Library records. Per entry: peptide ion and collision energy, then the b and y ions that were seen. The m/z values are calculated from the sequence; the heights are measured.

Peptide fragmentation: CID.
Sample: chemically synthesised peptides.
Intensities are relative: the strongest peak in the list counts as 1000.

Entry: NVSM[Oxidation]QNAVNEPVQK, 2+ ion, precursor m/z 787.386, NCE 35
  {275.1714, 60} (y2)
  {374.2398, 10} (y3)
  {448.1860, 30} (b4)
  {471.2926, 1000} (y4)
  {576.2446, 60} (b5)
  {600.3351, 270} (y5)
  {637.3139, 90} (y11^2+)
  {680.8299, 940} (y12^2+)
  {690.2875, 80} (b6)
  {714.3781, 760} (y6)
  {730.3641, 60} (y13^2+)
  {761.3246, 220} (b7)
  {813.4465, 350} (y7)
  {860.3931, 310} (b8)
  {884.4836, 240} (y8)
  {974.4360, 140} (b9)
  {998.5266, 230} (y9)
  {1103.4786, 510} (b10)
  {1126.5851, 170} (y10)
  {1273.6205, 50} (y11)
  {1299.5997, 90} (b12)
  {1360.6526, 100} (y12)
  {1427.6583, 110} (b13)

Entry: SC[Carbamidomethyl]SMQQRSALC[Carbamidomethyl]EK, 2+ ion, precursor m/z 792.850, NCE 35
  {248.0699, 60} (b2)
  {276.1554, 70} (y2)
  {335.1020, 60} (b3)
  {354.1733, 10} (y6^2+)
  {432.2238, 30} (y7^2+)
  {436.1860, 520} (y3)
  {466.1425, 60} (b4)
  {483.2000, 20} (b8^2+)
  {518.7186, 70} (b9^2+)
  {549.2701, 280} (y4)
  {560.2824, 80} (y9^2+)
  {575.2606, 60} (b10^2+)
  {594.2010, 50} (b5)
  {620.3073, 140} (y5)
  {625.8026, 90} (y10^2+)
  {655.2759, 30} (b11^2+)
  {669.3187, 230} (y11^2+)
  {707.3392, 260} (y6)
  {719.7972, 80} (b12^2+)
  {722.2596, 70} (b6)
  {749.3340, 200} (y12^2+)
  {863.4404, 210} (y7)
  {878.3607, 320} (b7)
  {965.3928, 190} (b8)
  {991.4990, 300} (y8)
  {1036.4299, 420} (b9)
  {1119.5575, 190} (y9)
  {1149.5139, 1000} (b10)
  {1250.5980, 60} (y10)
  {1309.5446, 340} (b11)
  {1337.6300, 90} (y11)
  {1438.5872, 310} (b12)

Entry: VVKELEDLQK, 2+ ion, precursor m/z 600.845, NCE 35
  {199.1441, 20} (b2)
  {275.1714, 10} (y2)
  {327.2391, 20} (b3)
  {388.2554, 150} (y3)
  {437.7295, 30} (y7^2+)
  {456.2816, 100} (b4)
  {501.7769, 1000} (y8^2+)
  {503.2824, 190} (y4)
  {551.3112, 170} (y9^2+)
  {569.3657, 60} (b5)
  {632.3250, 110} (y5)
  {698.4083, 100} (b6)
  {745.4091, 250} (y6)
  {813.4352, 150} (b7)
  {874.4517, 400} (y7)
  {926.5193, 40} (b8)
  {1002.5466, 210} (y8)
  {1054.5779, 60} (b9)

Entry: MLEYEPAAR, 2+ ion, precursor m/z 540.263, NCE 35
  {175.1190, 20} (y1)
  {245.1318, 410} (b2)
  {246.1561, 50} (y2)
  {317.1932, 20} (y3)
  {374.1744, 310} (b3)
  {414.2459, 690} (y4)
  {418.2009, 50} (y7^2+)
  {474.7429, 80} (y8^2+)
  {666.2803, 240} (b5)
  {706.3519, 600} (y6)
  {763.3331, 20} (b6)
  {835.3945, 1000} (y7)
  {905.4073, 20} (b8)
  {948.4785, 80} (y8)

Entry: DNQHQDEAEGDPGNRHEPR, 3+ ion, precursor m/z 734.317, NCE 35
  {272.1717, 220} (y2)
  {481.7494, 1000} (y8^2+)
  {495.1946, 20} (b4)
  {538.2732, 10} (y4)
  {562.7156, 30} (b10^2+)
  {567.7736, 50} (y10^2+)
  {623.2532, 30} (b5)
  {667.8134, 30} (y12^2+)
  {694.3743, 10} (y5)
  {789.8482, 40} (y14^2+)
  {853.8775, 60} (y15^2+)
  {867.3228, 30} (b7)
  {922.4069, 100} (y16^2+)
  {938.3599, 20} (b8)
  {962.4915, 30} (y8)
  {965.3890, 170} (b17^2+)
  {1067.4025, 30} (b9)
  {1124.4240, 20} (b10)
  {1239.4508, 320} (b11)

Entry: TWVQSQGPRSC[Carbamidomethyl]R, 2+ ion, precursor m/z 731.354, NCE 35
  {288.1343, 1000} (b2)
  {335.1496, 136} (y2)
  {387.2027, 182} (b3)
  {422.1816, 455} (y3)
  {430.7114, 91} (y7^2+)
  {474.2274, 182} (y8^2+)
  {515.2612, 45} (b4)
  {520.7672, 136} (b9^2+)
  {538.2567, 318} (y9^2+)
  {587.7909, 364} (y10^2+)
  {602.2933, 91} (b5)
  {675.3355, 136} (y5)
  {680.8306, 136} (y11^2+)
  {860.4155, 45} (y7)
  {947.4476, 91} (y8)
  {1040.5272, 455} (b9)
  {1075.5061, 91} (y9)
  {1127.5592, 91} (b10)
  {1287.5898, 318} (b11)

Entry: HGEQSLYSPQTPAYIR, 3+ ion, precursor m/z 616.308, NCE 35
  {195.0876, 20} (b2)
  {226.1368, 30} (y3^2+)
  {288.2030, 30} (y2)
  {310.1818, 90} (y5^2+)
  {324.1302, 20} (b3)
  {326.6561, 50} (b6^2+)
  {360.7056, 40} (y6^2+)
  {408.1878, 120} (b7^2+)
  {452.1888, 400} (b4)
  {473.2613, 1000} (y8^2+)
  {500.2302, 30} (b9^2+)
  {516.7773, 360} (y9^2+)
  {522.3035, 30} (y4)
  {539.2208, 40} (b5)
  {564.2595, 90} (b10^2+)
  {598.3090, 290} (y10^2+)
  {619.3562, 60} (y5)
  {652.3049, 210} (b6)
  {654.8510, 20} (y11^2+)
  {698.8282, 30} (b13^2+)
  {720.4039, 140} (y6)
  {762.3963, 20} (y13^2+)
  {780.3599, 60} (b14^2+)
  {815.3682, 280} (b7)
  {836.9019, 50} (b15^2+)
  {848.4625, 30} (y7)
  {902.4003, 580} (b8)
  {945.5153, 200} (y8)
  {1032.5472, 40} (y9)
  {1127.5116, 10} (b10)
  {1195.6106, 10} (y10)
  {1228.5593, 20} (b11)

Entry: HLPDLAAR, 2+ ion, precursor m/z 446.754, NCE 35
  {251.1503, 580} (b2)
  {378.2242, 30} (y7^2+)
  {430.2773, 70} (y4)
  {463.2299, 30} (b4)
  {642.3569, 1000} (y6)
  {755.4410, 50} (y7)

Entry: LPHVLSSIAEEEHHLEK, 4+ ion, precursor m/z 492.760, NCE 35
  {211.1441, 30} (b2)
  {280.6814, 30} (b5^2+)
  {324.1974, 10} (b6^2+)
  {332.1823, 20} (y5^2+)
  {367.7134, 20} (b7^2+)
  {374.5122, 130} (y9^3+)
  {396.7036, 20} (y6^2+)
  {412.2069, 80} (y10^3+)
  {424.2554, 40} (b8^2+)
  {441.2176, 60} (y11^3+)
  {447.2714, 50} (b4)
  {459.7740, 30} (b9^2+)
  {461.2249, 50} (y7^2+)
  {470.2283, 20} (y12^3+)
  {507.9230, 10} (y13^3+)
  {524.2953, 10} (b10^2+)
  {526.2984, 220} (y4)
  {560.3555, 50} (b5)
  {561.2647, 1000} (y9^2+)
  {586.6321, 290} (y15^3+)
  {607.9758, 30} (b16^3+)
  {617.8068, 150} (y10^2+)
  {618.9830, 400} (y16^3+)
  {647.3875, 30} (b6)
  {661.3228, 130} (y11^2+)
  {704.8388, 220} (y12^2+)
  {734.4196, 90} (b7)
  {761.3808, 20} (y13^2+)
  {810.9150, 10} (y14^2+)
  {847.5036, 20} (b8)

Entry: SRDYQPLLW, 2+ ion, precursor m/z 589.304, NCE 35
  {205.0972, 360} (y1)
  {318.1812, 390} (y2)
  {325.6483, 10} (b5^2+)
  {374.1747, 100} (b6^2+)
  {430.7167, 90} (b7^2+)
  {431.2653, 30} (y3)
  {487.2587, 1000} (b8^2+)
  {522.2307, 30} (b4)
  {528.3181, 800} (y4)
  {650.2892, 860} (b5)
  {656.3766, 20} (y5)
  {860.4261, 620} (b7)
  {973.5101, 910} (b8)

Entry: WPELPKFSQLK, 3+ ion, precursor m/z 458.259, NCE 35
  {376.2105, 20} (b6^2+)
  {424.2554, 100} (y7^2+)
  {475.2875, 20} (y4)
  {480.7975, 120} (y8^2+)
  {545.3188, 30} (y9^2+)
  {593.8452, 1000} (y10^2+)
  {613.8320, 30} (b10^2+)
  {622.3559, 50} (y5)
  {623.3188, 20} (b5)
  {847.5036, 10} (y7)